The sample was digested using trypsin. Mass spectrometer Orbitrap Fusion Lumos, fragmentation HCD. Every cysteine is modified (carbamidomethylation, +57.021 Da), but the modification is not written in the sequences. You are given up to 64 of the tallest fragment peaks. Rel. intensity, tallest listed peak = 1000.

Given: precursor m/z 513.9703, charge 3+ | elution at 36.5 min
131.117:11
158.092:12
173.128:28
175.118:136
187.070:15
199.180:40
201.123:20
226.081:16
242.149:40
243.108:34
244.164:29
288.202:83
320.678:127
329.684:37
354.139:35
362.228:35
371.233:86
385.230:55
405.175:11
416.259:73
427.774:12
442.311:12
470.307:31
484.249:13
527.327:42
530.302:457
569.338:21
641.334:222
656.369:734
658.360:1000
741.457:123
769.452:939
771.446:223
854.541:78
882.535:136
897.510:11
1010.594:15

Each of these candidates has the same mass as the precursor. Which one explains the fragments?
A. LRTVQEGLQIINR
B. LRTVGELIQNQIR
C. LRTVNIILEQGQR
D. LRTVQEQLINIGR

B (LRTVGELIQNQIR).

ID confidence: 99%
Ion assignments: [(158.09, "y_1-17"), (173.13, "int. TV-28"), (175.12, "y_1"), (187.07, "int. GE"), (201.12, "int. TV"), (242.15, "int. IQ"), (243.11, "int. QN"), (288.20, "y_2"), (329.68, "y_5^2"), (385.23, "b_7^2"), (416.26, "y_3"), (442.31, "a_4"), (470.31, "b_4"), (484.25, "int. IQNQ"), (527.33, "b_5"), (530.30, "y_4"), (641.33, "y_5-17"), (656.37, "b_6"), (658.36, "y_5"), (741.46, "a_7"), (769.45, "b_7"), (771.45, "y_6"), (854.54, "a_8"), (882.54, "b_8"), (1010.59, "b_9")]